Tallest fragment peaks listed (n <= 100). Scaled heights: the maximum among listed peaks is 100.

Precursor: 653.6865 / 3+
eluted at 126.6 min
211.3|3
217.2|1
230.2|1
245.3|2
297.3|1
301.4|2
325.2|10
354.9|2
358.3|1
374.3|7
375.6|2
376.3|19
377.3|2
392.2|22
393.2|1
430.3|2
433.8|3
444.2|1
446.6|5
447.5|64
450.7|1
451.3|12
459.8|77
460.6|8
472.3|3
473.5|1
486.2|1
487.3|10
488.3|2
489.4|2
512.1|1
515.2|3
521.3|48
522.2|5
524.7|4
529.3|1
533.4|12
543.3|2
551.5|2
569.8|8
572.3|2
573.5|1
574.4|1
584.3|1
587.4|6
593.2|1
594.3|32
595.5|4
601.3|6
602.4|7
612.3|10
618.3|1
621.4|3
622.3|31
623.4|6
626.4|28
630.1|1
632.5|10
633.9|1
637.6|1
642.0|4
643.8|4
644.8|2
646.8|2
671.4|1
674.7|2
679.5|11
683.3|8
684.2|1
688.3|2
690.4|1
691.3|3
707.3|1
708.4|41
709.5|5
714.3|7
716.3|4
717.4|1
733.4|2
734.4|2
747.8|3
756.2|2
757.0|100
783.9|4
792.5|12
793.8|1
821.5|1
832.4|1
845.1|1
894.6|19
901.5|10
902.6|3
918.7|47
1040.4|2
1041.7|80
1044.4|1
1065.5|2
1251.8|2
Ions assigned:
376.3,y(1)
447.5,y(2)
594.3,y(3)
708.4,y(4)
354.9,y(4)++
918.7,y(6)
459.8,y(6)++
533.4,y(7)++
487.3,b(3)
894.6,b(6)
1041.7,b(7)
521.3,b(7)++
569.8,b(8)++
626.4,b(9)++
683.3,b(10)++
757.0,b(11)++
792.5,b(12)++
901.5,y(6)-NH3
632.5,b(4)-H2O
377.3,y(1) iso1
488.3,b(3) iso1
595.5,y(3) iso1
709.5,y(4) iso1
902.6,y(6)-NH3 iso1
Interpretation: [TMT6plex]-AEGYPFM[Oxidation]PLNFAK[TMT6plex] - 99%
Calculated monoisotopic mass: 1958.0378 Da
Backbone bonds with an ion: 8 of 12
Source protein: V-type proton ATPase subunit a (PAPYR_10425, A0ABQ8U8U1)
Residues: 785-797
Organism: Paratrimastix pyriformis
Stretches of unproven order: A1-G3, Y4-F6

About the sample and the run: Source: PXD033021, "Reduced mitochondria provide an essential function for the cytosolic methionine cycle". The sample material stems from Paratrimastix pyriformis. Conditions of this sample: material: cells; tmt channels: differential centrifugation subcellular fractions (LOPIT). Digestion enzyme: trypsin. Instrument: Orbitrap Fusion (fragmentation by CID). Expect fragment mass errors of up to 0.5 m/z.